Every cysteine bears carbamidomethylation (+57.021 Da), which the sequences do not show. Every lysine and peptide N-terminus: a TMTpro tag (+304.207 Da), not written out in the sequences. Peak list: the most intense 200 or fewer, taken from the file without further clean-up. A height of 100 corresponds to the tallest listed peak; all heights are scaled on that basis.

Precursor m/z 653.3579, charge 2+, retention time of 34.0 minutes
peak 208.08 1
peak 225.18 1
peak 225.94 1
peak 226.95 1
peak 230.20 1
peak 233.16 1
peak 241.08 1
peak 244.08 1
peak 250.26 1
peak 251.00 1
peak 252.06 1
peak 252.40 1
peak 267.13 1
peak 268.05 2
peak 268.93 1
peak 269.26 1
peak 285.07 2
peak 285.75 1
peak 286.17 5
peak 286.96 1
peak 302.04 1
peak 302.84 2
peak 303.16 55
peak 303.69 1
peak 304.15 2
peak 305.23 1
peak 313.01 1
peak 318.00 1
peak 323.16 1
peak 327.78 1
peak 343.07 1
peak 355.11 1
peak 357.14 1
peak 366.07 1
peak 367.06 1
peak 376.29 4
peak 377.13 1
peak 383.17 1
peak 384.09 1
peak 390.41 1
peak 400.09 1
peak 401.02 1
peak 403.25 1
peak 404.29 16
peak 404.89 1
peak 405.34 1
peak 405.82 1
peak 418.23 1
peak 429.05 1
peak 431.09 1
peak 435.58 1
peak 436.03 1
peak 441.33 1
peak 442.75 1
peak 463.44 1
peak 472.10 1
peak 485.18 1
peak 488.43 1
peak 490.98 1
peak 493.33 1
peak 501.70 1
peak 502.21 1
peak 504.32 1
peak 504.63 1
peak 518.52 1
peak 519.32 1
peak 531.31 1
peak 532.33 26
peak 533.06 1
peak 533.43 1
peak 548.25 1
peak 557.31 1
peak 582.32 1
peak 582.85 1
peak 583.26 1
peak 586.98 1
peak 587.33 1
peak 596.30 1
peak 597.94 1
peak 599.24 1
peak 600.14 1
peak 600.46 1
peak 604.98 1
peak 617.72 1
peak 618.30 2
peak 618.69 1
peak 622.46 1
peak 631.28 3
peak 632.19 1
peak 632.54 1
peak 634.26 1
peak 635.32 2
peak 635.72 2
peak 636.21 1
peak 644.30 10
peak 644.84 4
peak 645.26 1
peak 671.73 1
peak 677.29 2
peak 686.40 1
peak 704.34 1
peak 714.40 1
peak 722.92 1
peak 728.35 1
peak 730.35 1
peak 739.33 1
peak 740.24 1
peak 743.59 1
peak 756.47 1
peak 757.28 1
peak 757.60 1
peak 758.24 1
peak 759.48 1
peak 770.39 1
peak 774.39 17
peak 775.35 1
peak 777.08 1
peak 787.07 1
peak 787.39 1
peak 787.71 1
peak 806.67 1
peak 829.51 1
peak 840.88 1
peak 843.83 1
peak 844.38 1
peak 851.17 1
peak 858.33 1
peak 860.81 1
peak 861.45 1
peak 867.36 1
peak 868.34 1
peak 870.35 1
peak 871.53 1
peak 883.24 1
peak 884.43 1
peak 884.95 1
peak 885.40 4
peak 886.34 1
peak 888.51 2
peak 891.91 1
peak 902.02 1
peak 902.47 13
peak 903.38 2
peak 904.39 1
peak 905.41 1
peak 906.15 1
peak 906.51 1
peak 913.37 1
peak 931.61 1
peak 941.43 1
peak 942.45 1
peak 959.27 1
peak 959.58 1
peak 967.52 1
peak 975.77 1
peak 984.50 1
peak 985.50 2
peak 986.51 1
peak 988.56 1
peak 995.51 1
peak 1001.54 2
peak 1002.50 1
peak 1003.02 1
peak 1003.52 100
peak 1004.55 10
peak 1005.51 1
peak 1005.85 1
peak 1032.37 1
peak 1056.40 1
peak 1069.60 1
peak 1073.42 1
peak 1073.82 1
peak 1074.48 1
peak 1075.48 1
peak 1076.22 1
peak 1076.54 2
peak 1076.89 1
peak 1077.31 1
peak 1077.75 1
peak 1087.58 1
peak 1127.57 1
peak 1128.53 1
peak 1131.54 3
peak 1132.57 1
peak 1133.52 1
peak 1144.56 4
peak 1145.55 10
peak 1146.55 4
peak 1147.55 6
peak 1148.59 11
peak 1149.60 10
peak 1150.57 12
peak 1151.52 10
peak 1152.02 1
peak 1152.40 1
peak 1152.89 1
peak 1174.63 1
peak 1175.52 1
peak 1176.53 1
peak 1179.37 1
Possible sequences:
1. VQPGTTDQR	99%
Elemental formula: C48[13C]7H93N15[15N]2O19
Precursor mass error: +0.3 ppm
Backbone bonds with an ion: 4 of 8
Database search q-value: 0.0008
Assignments:
- b(7), 1003.52
- y(2), 303.16
- b(2), 532.33
- y(7), 774.39
- b(1), 404.29
- y(8), 902.47
- b(7) M+1, 1004.55
- p-H2O(2+), 644.30
- y(2)-NH3, 286.17
- a(1), 376.29
- y(8)-NH3, 885.40
- b(8), 1131.54
- y(2)-H2O, 285.07
- y(8) M+1, 903.38
- y(7) M+1, 775.35
- b(8) M+1, 1132.57
- y(8)-NH3 M+1, 886.34

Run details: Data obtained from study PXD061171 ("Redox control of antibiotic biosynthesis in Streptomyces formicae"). Biological source: Streptomyces formicae. The sample: material: whole-cell biomass; medium: SFM agar; time: 5 days growth. Proteolysis was carried out with trypsin. Run on Orbitrap Eclipse, fragmented with CID. Low-resolution MS/MS; allow 0.5 m/z on fragment masses.